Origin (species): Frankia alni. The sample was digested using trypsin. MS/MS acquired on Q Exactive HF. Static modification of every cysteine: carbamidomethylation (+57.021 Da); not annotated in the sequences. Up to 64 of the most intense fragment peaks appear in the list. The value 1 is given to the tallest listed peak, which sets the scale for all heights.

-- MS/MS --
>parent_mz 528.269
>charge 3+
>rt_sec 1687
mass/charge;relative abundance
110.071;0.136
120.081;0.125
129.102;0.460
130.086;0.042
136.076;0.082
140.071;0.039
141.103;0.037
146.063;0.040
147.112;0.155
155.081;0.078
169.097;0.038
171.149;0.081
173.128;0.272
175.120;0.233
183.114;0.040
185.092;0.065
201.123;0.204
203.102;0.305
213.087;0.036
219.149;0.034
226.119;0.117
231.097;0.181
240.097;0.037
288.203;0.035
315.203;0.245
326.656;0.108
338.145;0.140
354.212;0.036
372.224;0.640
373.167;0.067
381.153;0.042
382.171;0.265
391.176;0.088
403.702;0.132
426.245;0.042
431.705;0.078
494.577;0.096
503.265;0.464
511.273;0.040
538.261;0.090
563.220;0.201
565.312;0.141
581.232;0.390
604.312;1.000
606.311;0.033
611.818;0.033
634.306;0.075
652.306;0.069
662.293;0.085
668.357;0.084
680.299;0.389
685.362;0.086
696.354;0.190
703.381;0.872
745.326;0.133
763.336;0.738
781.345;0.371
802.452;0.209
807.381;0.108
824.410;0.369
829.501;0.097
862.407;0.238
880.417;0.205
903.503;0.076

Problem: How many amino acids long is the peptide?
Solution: The peptide has 16 residues.

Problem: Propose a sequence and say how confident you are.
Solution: {"EAHGGEVTVVTMGPAK": "99%"}

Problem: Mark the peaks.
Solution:
147.11 y1
315.20 y3
372.22 y4
503.27 y5
604.31 y6
703.38 y7
802.45 y8
903.50 y9
338.15 b3
581.23 b6
680.30 b7
781.35 b8
391.18 b8^2+
880.42 b9
129.10 y1-H2O
130.09 y1-NH3
201.12 y2-NH3
354.21 y4-H2O
563.22 b6-H2O
662.29 b7-H2O
763.34 b8-H2O
382.17 b8-H2O^2+
862.41 b9-H2O
431.71 b9-H2O^2+
652.31 a7
141.10 int PA-CO
155.08 int GP
169.10 int PA
226.12 int GPA
381.15 int HGGE
110.07 immonium H